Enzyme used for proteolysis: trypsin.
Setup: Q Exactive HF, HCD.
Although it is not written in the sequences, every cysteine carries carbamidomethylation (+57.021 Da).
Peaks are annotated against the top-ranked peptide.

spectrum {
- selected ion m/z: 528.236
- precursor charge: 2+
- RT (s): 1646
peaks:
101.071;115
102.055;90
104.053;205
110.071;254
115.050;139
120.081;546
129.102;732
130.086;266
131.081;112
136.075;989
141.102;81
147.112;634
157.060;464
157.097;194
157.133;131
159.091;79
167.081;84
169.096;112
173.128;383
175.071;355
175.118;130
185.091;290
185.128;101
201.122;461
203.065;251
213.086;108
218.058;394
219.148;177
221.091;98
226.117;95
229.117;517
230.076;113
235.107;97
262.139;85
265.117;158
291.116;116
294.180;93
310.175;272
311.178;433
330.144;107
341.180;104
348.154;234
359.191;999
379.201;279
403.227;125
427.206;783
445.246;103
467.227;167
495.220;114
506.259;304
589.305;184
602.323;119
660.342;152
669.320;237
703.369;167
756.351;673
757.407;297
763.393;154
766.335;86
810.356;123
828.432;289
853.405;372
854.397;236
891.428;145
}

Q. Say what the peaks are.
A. 359.191 -> y3, 136.075 -> immonium Y, 427.206 -> y7(2+), 129.102 -> y1-H2O, 756.351 -> y6, 147.112 -> y1, 120.081 -> immonium F, 853.405 -> y7, 175.071 -> a2, 506.259 -> y4, 130.086 -> y1-NH3, 203.065 -> b2, 669.320 -> y5, 348.154 -> internal-PSY, 495.220 -> internal-PSYF, 330.144 -> internal-PSY-H2O, 341.180 -> y3-H2O, 262.139 -> y2

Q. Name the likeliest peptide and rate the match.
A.
#1 SDPSYFPDK: very strong

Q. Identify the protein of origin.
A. Rab GDP dissociation inhibitor (LOC116301660, A0A6P8IIN4, Actinia tenebrosa), residues 282 to 290.

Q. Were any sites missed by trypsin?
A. No, none.